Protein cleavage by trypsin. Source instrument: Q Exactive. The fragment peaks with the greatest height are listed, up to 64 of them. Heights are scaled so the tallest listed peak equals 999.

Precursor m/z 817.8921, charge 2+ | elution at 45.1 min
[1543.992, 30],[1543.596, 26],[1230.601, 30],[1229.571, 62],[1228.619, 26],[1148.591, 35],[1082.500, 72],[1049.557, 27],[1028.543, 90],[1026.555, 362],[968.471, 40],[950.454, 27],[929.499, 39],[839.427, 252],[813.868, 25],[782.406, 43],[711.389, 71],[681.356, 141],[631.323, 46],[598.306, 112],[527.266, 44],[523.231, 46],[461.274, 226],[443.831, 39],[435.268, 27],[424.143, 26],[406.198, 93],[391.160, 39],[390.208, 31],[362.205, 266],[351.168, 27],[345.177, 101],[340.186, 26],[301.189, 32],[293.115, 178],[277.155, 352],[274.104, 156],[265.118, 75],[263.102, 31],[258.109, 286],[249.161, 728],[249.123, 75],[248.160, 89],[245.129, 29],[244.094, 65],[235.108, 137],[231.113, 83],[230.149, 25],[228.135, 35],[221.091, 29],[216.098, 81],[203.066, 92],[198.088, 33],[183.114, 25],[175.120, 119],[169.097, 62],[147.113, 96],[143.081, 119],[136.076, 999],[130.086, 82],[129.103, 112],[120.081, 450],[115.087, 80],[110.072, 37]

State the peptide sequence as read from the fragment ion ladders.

Taking the precursor at m/z 817.8921 with its charge of 2+, we get a neutral mass of 1633.770 Da.

y series from the C-terminal end, starting value H2O + H+ (19.018):
y1 147.113: +128.095 = K
y2 248.160: +101.047 = T
y3 362.205: +114.045 = N
y4 461.274: +99.069 = V
y6 681.356: +220.082 = a gap, perhaps G + Y
y7 782.406: +101.050 = T
y8 839.427: +57.021 = G
y9 968.471: +129.044 = E
y10 1082.500: +114.029 = N
y11 1229.571: +147.071 = F
Between the last y ion and the whole peptide (MH+): 405.21 = a gap, not read here

The b series goes from the N-terminus, and its starting value is a proton (1.007):
b2 277.155: +276.148 = a gap, perhaps L/I + Y
b3 406.198: +129.043 = E

So far the sequence reads <276.148>EFNEGT<220.082>VNTK, with masses in place of the unread parts.

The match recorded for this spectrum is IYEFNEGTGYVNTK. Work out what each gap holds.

IY weighs 276.147, for the gap of 276.148.
GY weighs 220.085, for the gap of 220.082.
Calculated mass 1633.762 Da; observed 1633.770 Da.

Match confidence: secure, 99%
What each peak is: imm(Y) 136.076, a(2) 249.161, imm(F) 120.081, b(2) 277.155, y(3) 362.205, y(8) 839.427, y(4) 461.274, int. YE 293.115, y(6) 681.356, y(1)-H2O 129.103, y(3)-NH3 345.177, y(1) 147.113, b(3) 406.198, y(2) 248.160, y(1)-NH3 130.086, int. NT 216.098, int. YE-CO 265.118, y(10) 1082.500, int. NE 244.094, y(11) 1229.571, y(7) 782.406, y(9) 968.471, int. EFN 391.160, int. NT-H2O 198.088, int. GY 221.091, y(9)-H2O 950.454, y(2)-H2O 230.149